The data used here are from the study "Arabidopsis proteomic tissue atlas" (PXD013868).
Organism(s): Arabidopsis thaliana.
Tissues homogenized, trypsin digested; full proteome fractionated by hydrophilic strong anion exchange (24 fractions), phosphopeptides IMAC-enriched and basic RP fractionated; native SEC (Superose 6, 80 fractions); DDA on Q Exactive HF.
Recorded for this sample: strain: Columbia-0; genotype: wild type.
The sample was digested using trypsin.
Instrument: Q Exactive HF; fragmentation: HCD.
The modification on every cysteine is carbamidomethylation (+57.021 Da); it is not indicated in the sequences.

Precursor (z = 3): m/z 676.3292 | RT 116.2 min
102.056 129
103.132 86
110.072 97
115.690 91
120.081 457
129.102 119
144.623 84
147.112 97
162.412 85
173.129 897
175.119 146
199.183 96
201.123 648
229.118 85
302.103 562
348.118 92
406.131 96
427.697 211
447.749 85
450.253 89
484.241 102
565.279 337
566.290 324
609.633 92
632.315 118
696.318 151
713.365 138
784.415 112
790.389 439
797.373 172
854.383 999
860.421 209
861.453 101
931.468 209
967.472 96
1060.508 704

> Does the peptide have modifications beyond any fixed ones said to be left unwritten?
Yes, this peptide carries oxidation on M15.

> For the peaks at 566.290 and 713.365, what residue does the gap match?
Peak-to-peak difference 147.075; matches phenylalanine (F), residue mass 147.068.

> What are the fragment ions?
854.383 -> y7; 173.129 -> a2; 1060.508 -> b9; 201.123 -> b2; 120.081 -> F immonium; 790.389 -> y7-CH4SO; 565.279 -> y4; 566.290 -> b5; 427.697 -> y7^2; 860.421 -> b7; 931.468 -> b8; 797.373 -> y6; 696.318 -> y5; 175.119 -> y1; 713.365 -> b6; 102.056 -> E immonium; 632.315 -> y5-CH4SO; 484.241 -> y8^2; 110.072 -> H immonium; 967.472 -> y8; 450.253 -> y3; 229.118 -> internal LD

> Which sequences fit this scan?
SLLDHFFAELGTMDM[+15.9949]KR
Confidence: 0.98

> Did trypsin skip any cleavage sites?
1 in total, after K16.

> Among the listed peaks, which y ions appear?
y1, y3, y4, y5, y6, y7 and y8.